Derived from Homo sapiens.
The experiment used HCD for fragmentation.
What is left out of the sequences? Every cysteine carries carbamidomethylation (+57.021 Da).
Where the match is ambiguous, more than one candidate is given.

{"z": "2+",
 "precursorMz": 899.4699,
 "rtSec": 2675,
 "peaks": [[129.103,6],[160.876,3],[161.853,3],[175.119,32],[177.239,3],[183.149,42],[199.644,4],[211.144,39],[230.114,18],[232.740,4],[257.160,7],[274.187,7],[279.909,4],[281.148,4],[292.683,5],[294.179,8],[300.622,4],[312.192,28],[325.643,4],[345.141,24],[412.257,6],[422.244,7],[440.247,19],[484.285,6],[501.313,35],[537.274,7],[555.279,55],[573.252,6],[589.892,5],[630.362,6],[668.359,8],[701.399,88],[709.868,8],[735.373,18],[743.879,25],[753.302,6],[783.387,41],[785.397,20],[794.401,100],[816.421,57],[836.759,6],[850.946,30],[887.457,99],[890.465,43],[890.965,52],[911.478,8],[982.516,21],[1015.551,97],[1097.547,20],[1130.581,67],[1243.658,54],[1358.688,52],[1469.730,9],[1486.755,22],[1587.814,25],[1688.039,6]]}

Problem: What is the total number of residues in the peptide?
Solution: Residue count: 16.

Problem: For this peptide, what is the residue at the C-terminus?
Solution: The residue is arginine (R).

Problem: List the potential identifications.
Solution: {"PLTQDLDKADAENIVR": "very high, 99%"}

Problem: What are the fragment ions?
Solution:
ion	m/z
y1	175.12
a2	183.15
b2	211.14
int TQ	230.11
y2-NH3	257.16
y2	274.19
b3-H2O	294.18
b3	312.19
int TQD	345.14
a4	412.26
b4-H2O	422.24
b4	440.25
y4-NH3	484.29
y4	501.31
b5-H2O	537.27
b5	555.28
y5	630.36
b6	668.36
y6	701.40
y13-NH3^2	735.37
y13^2	743.88
b7	783.39
y14-H2O^2	785.40
y14^2	794.40
y7	816.42
y15^2	850.95
y8	887.46
prec-H2O^2	890.47
prec-NH3^2	890.97
b8	911.48
b9	982.52
y9	1015.55
b10	1097.55
y10	1130.58
y11	1243.66
y12	1358.69
y13-NH3	1469.73
y13	1486.76
y14	1587.81